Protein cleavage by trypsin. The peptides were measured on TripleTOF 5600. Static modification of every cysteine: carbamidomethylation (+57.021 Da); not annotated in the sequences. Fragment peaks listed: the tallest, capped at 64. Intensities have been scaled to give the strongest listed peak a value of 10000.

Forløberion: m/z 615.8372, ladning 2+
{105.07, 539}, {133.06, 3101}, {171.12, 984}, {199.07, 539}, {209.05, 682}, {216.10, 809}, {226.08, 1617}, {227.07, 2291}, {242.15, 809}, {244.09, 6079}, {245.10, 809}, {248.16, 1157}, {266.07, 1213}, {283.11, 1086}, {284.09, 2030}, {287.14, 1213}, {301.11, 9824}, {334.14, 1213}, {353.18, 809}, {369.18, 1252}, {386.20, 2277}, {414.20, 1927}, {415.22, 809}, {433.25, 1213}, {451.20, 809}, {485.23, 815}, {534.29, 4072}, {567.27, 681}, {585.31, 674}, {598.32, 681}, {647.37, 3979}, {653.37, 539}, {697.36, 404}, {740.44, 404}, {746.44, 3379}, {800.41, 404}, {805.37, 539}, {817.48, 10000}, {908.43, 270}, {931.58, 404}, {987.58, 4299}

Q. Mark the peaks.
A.
* 248.16 = y2+ +TK
* 534.29 = y5+ +TNA
* 647.37 = y6+ +L
* 746.44 = y7+ +V
* 817.48 = y8+ +A
* 987.58 = y10+ +GI
* 244.09 = b2+ +DQ
* 301.11 = b3+ +G
* 414.20 = b4+ +I
* 485.23 = b5+ +A
* 226.08 = b2-H2O+
* 227.07 = b2-NH3+
* 283.11 = b3-H2O+
* 284.09 = b3-NH3+
* 216.10 = a2+
* 386.20 = a4+
* 242.15 = int. GIA
* 287.14 = int. TNA

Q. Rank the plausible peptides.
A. DQGIAVLTNATK
Estimated probability: 0.99

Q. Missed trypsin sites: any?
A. There are none.

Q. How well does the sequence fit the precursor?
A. With a calculated m/z of 615.8381, the error comes to -1.4 ppm.